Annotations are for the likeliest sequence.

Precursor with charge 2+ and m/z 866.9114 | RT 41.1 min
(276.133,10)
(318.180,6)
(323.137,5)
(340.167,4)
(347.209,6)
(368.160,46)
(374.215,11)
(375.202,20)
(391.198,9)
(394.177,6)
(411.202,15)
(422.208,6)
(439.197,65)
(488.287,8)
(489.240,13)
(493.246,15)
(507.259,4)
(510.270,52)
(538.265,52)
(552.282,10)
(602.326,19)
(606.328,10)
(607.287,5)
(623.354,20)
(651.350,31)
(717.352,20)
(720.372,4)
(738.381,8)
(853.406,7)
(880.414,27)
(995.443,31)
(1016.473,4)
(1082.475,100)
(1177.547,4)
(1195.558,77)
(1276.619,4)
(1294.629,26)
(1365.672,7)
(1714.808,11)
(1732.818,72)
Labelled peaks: y3 374.215, y4 489.240, y5 602.326, y6 717.352, y7 880.414, y8 995.443, y9 1082.475, y10 1195.558, y11 1294.629, y12 1365.672, b3 368.160, b4 439.197, b5 538.265, b6 651.350, b7 738.381, b8 853.406, b9 1016.473, y10-H2O 1177.547, y11-H2O 1276.619, b7-H2O 720.372, a3 340.167, a4 411.202, a5 510.270, a6 623.354, prec 1732.818, int GFA 276.133, int FAV 318.180, int GFAV 375.202
Leading candidate: YGFAVLSDYDLDQAR
ID confidence: 0.99
Elemental formula: C78H113N19O26; Precursor mass error: -1.3 ppm; Explained intensity: 89%; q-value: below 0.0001; Source protein: 2-oxoglutarate-dependent ethylene/succinate-forming enzyme (CCNA_00200, A0A0H3C4P2); Organism: Caulobacter vibrioides; Residues whose order the peaks leave open: Y1-F3, Q13-R15

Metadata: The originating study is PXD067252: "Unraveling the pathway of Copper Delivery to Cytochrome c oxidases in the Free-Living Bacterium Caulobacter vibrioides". The biological source of the sample is Caulobacter vibrioides NA1000. Recorded for this sample: strain: NA1000; material: whole cells. Cleavage enzyme: trypsin. MS instrument: timsTOF Pro.